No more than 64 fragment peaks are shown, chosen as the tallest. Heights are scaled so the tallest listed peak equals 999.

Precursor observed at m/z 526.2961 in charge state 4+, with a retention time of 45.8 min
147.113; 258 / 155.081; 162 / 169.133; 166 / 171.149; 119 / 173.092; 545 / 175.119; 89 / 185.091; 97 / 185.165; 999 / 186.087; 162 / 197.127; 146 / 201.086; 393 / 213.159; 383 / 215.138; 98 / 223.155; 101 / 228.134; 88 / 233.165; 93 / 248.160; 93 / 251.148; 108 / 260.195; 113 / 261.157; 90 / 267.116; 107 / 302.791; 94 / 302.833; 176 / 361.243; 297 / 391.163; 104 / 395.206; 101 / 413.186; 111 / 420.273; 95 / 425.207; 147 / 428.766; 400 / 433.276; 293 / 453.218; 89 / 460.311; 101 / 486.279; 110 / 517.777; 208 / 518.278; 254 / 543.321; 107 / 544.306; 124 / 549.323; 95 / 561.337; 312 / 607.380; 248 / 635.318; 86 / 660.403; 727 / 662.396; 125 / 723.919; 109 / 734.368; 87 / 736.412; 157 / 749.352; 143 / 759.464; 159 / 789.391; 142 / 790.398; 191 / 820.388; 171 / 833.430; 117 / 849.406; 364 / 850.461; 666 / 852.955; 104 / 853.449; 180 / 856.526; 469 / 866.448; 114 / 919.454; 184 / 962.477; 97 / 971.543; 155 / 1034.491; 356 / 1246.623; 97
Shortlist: {"LVANPSHLEAVDPVVQGKTK": "almost certain"}
Modified residues: none
Elemental formula: C93H156N26O29
Calculated mass: 2101.1532 Da
Mass error: +1.0 ppm
Share of listed intensity explained: 38%
Protein: 2-oxoglutarate dehydrogenase-like, mitochondrial (Ogdhl, E9Q7L0)
Measured neutral mass: 2101.155 Da
Residues the ladder does not order: L1-V2, A3-N4, P5-V11, G17-K18
Ion assignments:
* 147.11 = y1
* 185.17 = a2
* 213.16 = b2
* 248.16 = y2
* 428.77 = y8(2+)
* 433.28 = y4
* 486.28 = y9(2+)
* 543.32 = y5-18
* 544.31 = y5-17
* 561.34 = y5
* 635.32 = PSHLEA internal
* 660.40 = y6
* 759.46 = y7
* 852.96 = y16(2+)
* 856.53 = y8
* 971.54 = y9
* 1246.62 = b12

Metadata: This one is from Mus musculus. Conditions of this sample: strain: NRAS-mutated mouse melanoma cells; material: cultured melanoma cells; medium: HAM F-12 with 10% fetal bovine serum; extract: anti-ARAF immunoprecipitation, on-bead tryptic digest. Digested with trypsin. The measurements used Q Exactive HF-X as the mass spectrometer and HCD for fragmentation.